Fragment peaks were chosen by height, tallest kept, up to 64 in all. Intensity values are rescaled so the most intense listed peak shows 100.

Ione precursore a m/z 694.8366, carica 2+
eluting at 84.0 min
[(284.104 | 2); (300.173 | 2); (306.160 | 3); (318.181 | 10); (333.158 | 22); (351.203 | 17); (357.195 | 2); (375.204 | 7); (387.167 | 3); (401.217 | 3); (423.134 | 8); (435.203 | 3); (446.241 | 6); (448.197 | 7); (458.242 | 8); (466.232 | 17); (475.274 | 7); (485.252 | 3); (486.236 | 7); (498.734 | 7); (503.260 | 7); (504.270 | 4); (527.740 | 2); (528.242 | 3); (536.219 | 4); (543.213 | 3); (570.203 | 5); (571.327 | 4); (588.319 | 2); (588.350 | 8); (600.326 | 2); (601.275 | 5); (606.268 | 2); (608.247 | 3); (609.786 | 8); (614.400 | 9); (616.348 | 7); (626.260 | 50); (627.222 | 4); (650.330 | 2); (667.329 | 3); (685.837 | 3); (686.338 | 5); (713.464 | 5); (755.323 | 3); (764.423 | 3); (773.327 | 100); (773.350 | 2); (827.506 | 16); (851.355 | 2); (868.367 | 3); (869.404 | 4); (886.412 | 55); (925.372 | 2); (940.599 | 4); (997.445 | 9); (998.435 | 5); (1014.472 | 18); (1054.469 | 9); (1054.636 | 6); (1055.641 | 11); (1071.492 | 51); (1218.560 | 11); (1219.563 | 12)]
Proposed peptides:
#1 GLFGQIFC[Carbamidomethyl]DFGK | 0.99
PTMs: carbamidomethylation on C8; Formula: C65H93N15O17S; Precursor mass error: -0.6 ppm; Explained intensity: 79%; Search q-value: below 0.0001; Neutral mass: 1387.659 Da
What each peak is:
[(284.104 | 2) = n/a; (300.173 | 2) = b3-H2O; (306.160 | 3) = n/a; (318.181 | 10) = b3; (333.158 | 22) = internal FGQ; (351.203 | 17) = y3; (357.195 | 2) = b4-H2O; (375.204 | 7) = b4; (387.167 | 3) = y6++; (401.217 | 3) = n/a; (423.134 | 8) = internal FC[Carbamidomethyl]D; (435.203 | 3) = n/a; (446.241 | 6) = internal LFGQ; (448.197 | 7) = n/a; (458.242 | 8) = n/a; (466.232 | 17) = y4; (475.274 | 7) = n/a; (485.252 | 3) = b5-H2O; (486.236 | 7) = b5-NH3; (498.734 | 7) = y8-H2O++; (503.260 | 7) = b5; (504.270 | 4) = n/a; (527.740 | 2) = y9-NH3++; (528.242 | 3) = y9-NH3++ isotope; (536.219 | 4) = internal IFC[Carbamidomethyl]D; (543.213 | 3) = n/a; (570.203 | 5) = internal FC[Carbamidomethyl]DF; (571.327 | 4) = n/a; (588.319 | 2) = n/a; (588.350 | 8) = a6; (600.326 | 2) = n/a; (601.275 | 5) = y10-NH3++; (606.268 | 2) = n/a; (608.247 | 3) = y5-H2O; (609.786 | 8) = y10++; (614.400 | 9) = n/a; (616.348 | 7) = b6; (626.260 | 50) = y5; (627.222 | 4) = n/a; (650.330 | 2) = n/a; (667.329 | 3) = n/a; (685.837 | 3) = parent-H2O++; (686.338 | 5) = parent-H2O++ isotope; (713.464 | 5) = n/a; (755.323 | 3) = y6-H2O; (764.423 | 3) = n/a; (773.327 | 100) = y6; (773.350 | 2) = n/a; (827.506 | 16) = n/a; (851.355 | 2) = n/a; (868.367 | 3) = n/a; (869.404 | 4) = n/a; (886.412 | 55) = y7; (925.372 | 2) = n/a; (940.599 | 4) = n/a; (997.445 | 9) = y8-NH3; (998.435 | 5) = n/a; (1014.472 | 18) = y8; (1054.469 | 9) = y9-NH3; (1054.636 | 6) = n/a; (1055.641 | 11) = n/a; (1071.492 | 51) = y9; (1218.560 | 11) = y10; (1219.563 | 12) = y10 isotope]

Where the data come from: Origin (species): Adineta vaga. The sample: material: whole animal soluble protein extract. Digested with trypsin. The peptides were measured on timsTOF Pro.